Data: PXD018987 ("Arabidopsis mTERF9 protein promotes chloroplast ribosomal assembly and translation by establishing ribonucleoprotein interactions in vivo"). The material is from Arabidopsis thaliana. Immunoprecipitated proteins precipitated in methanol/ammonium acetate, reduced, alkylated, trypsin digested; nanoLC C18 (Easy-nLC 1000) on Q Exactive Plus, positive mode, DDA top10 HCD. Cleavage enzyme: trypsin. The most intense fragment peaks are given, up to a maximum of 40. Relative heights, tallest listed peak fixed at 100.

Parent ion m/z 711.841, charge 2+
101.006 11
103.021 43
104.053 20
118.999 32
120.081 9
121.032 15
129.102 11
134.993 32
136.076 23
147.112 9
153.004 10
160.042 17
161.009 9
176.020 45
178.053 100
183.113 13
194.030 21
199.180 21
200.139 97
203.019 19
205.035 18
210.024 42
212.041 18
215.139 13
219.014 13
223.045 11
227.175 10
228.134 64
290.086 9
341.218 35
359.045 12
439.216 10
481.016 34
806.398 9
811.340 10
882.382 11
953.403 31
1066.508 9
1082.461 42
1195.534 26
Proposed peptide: NLIEAAEQDYEK, secure
Explained intensity: 37%
Observed mass: 1421.667 Da
Order not fixed by the main ion series: N1-L2, E7-D9, Y10-E11
Annotated peaks: y_1-H2O = 129.102; immonium Y = 136.076; y_1 = 147.112; a_2 = 200.139; b_2 = 228.134; b_3 = 341.218; y_3 = 439.216; y_6 = 811.340; y_7 = 882.382; y_8 = 953.403; y_9 = 1082.461; y_10 = 1195.534